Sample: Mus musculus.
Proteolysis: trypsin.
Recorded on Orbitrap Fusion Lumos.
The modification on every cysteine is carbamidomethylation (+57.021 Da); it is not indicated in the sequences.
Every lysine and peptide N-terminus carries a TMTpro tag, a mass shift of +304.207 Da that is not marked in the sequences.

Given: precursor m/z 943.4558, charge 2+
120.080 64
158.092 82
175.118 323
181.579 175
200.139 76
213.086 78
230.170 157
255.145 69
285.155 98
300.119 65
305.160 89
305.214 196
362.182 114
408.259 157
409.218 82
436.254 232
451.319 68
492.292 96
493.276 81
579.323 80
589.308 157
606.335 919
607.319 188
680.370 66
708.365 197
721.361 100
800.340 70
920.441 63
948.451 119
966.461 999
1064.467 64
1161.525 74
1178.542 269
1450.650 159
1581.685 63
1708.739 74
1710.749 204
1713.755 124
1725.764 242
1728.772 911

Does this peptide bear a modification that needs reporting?
No modifications to list.

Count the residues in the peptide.
Number of residues: 15.

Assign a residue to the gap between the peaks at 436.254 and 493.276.
Gap 57.022: glycine (G), residue mass 57.021.

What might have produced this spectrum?
MGNTPDSASDNLGFR
Chance of being right: 0.99

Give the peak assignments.
120.080 is imm. F; 158.092 is y1-NH3; 175.118 is y1; 213.086 is int PD; 285.155 is int NLG; 300.119 is int PDS; 305.160 is y2-NH3; 305.214 is whole tag; 362.182 is y3-NH3; 408.259 is a1; 436.254 is b1; 492.292 is y4; 493.276 is b2; 579.323 is a3; 589.308 is b3-H2O; 606.335 is y5; 607.319 is b3; 680.370 is a4; 708.365 is b4; 721.361 is y6; 920.441 is b6; 948.451 is y9-H2O; 966.461 is y9; 1064.467 is y10-NH3; 1161.525 is y11-NH3; 1178.542 is y11; 1450.650 is y14

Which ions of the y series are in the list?
y1, y4, y5, y6, y9, y11 and y14.